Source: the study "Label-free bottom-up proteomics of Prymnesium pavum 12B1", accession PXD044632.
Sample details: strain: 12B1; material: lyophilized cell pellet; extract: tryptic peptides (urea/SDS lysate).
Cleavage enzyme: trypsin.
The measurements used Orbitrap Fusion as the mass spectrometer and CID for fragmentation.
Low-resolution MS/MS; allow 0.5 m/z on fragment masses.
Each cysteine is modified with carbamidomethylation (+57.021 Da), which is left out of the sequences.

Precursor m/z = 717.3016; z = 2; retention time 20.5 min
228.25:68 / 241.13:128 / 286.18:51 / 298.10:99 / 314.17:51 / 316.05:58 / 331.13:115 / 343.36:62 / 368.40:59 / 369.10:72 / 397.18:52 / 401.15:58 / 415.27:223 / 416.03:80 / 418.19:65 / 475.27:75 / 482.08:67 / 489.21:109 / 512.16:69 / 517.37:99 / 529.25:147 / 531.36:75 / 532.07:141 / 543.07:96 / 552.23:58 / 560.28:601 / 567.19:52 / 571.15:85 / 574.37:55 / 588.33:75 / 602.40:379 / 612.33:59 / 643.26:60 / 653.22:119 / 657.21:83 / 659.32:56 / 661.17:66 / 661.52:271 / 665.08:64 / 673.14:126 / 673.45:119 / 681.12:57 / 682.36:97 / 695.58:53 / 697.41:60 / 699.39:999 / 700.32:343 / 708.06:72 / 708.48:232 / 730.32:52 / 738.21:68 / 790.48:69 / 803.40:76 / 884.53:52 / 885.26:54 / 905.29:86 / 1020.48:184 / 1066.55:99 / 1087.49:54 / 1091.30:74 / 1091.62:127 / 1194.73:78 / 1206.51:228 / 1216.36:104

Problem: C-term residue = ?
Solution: Lysine [K].

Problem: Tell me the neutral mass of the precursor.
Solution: Take the m/z, subtract 1.00728, multiply what remains by 2, and you get 1432.589 Da.

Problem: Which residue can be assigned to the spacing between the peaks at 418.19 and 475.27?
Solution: For a gap of 57.08, the match is glycine (G), with residue mass 57.02.

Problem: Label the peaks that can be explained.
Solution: [(418.19, "y(4)"), (475.27, "y(5) +G"), (532.07, "y(6) +G"), (661.52, "y(7) +E"), (331.13, "y(7)^2+"), (790.48, "y(8) +E"), (905.29, "y(9) +D"), (1020.48, "y(10) +D"), (1091.62, "y(11) +A"), (1206.51, "y(12) +D"), (228.25, "b(2) +LN"), (343.36, "b(3) +D"), (529.25, "b(5) +AD"), (1087.49, "b(11)"), (1216.36, "b(12) +E"), (401.15, "y(4)-NH3"), (643.26, "y(7)-H2O"), (397.18, "b(4)-NH3"), (512.16, "b(5)-NH3"), (885.26, "b(8)-NH3"), (708.48, "precursor-H2O^2+")]

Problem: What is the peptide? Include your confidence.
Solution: LNDADDEEGGAEAK (confident)

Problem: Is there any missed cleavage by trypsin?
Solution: The peptide contains none.

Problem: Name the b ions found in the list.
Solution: b2, b3, b5, b11 and b12.